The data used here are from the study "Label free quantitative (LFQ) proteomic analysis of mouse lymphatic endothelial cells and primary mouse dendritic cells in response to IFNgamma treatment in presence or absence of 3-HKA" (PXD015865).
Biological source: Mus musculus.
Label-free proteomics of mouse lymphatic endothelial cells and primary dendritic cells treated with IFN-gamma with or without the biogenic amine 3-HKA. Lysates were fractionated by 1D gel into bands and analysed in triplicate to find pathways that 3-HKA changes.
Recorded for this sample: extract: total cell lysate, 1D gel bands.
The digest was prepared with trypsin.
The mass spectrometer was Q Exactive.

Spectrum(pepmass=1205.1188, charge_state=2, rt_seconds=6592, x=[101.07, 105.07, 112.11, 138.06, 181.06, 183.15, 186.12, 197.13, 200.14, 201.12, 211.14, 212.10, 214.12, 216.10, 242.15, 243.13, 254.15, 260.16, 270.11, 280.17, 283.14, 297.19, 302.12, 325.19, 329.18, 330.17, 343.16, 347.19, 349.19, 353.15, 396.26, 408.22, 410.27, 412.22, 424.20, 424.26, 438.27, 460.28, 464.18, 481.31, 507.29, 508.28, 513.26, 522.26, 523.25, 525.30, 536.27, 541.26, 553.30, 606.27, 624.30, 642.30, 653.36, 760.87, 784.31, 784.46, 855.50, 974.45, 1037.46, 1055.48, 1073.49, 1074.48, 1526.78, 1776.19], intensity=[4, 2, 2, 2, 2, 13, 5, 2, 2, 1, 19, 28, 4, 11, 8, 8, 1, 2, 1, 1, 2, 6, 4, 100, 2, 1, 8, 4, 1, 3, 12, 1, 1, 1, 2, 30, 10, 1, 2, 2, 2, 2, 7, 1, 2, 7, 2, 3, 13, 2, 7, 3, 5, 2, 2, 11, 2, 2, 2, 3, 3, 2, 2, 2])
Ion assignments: y2 260.16 | y3 347.19 | y4 460.28 | y7 784.46 | y8 855.50 | b2 211.14 | b3 325.19 | b4 424.26 | b5 553.30 | y2-H2O 242.15 | y2-NH3 243.13 | y3-H2O 329.18 | y3-NH3 330.17 | b5-NH3 536.27 | a2 183.15 | a3 297.19 | a4 396.26 | a5 525.30 | int(NV-CO) 186.12 | int(SL) 201.12 | int(PN) 212.10 | int(NV) 214.12 | int(SQ) 216.10 | int(PDG) 270.11 | int(APN) 283.14 | int(NVE) 343.16 | int(PNIL) 438.27 | int(PDGTGL) 541.26 | int(PNILSQ) 653.36 | immonium Q 101.07
Likeliest peptide: [+26.0157]-ALNVEPDGTGLTC[+57.0215]SLAPNILSQL
How sure: tentative
Could also be: n/a